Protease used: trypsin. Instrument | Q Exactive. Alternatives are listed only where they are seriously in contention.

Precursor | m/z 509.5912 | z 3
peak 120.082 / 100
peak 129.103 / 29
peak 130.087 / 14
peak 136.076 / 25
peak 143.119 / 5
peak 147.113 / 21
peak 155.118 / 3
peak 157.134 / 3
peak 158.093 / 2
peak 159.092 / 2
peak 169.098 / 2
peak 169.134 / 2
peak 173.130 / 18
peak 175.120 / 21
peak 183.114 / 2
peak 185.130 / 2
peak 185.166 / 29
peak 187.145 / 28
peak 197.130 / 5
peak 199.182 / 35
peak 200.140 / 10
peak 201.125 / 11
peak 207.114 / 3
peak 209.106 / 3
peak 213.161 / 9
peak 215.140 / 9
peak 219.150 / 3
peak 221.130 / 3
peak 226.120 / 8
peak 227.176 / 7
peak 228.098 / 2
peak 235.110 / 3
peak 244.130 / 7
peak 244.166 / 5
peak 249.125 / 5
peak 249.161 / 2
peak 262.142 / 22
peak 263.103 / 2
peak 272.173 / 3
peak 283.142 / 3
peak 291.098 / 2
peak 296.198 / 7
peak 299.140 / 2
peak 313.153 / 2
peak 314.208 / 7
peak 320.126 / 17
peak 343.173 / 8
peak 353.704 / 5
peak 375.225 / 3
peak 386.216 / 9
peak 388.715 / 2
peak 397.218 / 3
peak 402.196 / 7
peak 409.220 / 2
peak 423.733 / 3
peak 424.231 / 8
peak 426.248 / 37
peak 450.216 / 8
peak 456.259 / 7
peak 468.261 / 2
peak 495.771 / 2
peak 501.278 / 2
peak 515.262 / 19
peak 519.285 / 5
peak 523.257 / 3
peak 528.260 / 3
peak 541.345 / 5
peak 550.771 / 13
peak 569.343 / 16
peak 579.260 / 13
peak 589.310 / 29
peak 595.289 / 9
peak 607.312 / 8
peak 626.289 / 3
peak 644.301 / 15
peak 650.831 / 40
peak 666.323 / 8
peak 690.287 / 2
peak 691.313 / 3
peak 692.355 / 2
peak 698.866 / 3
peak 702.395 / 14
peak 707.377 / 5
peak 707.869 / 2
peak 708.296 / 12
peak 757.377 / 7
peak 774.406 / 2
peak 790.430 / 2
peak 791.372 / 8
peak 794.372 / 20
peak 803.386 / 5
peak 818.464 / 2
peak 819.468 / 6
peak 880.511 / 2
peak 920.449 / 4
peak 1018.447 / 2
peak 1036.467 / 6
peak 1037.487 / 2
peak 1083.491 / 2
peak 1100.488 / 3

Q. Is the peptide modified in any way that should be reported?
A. Yes: oxidation on M12.

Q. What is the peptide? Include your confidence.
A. LVTLSGTFEEQM[+15.9949]R [near certain]

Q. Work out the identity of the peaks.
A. 175.120 y1, 450.216 y3, 579.260 y4, 708.296 y5, 213.161 b2, 314.208 b3, 819.468 b8, 158.093 y1-NH3, 386.216 y3-CH4SO, 515.262 y4-CH4SO, 644.301 y5-CH4SO, 690.287 y5-H2O, 791.372 y6-CH4SO, 296.198 b3-H2O, 185.166 a2, 120.082 Imm-F

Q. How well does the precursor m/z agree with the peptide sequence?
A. Calc. m/z 509.5888, error +4.7 ppm.

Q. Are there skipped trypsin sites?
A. Zero missed sites.

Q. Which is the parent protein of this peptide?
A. Protein BTR1 (BTR1, Q9LZ82), residues 170 to 182; the same sequence is also encoded elsewhere (other genes: 2).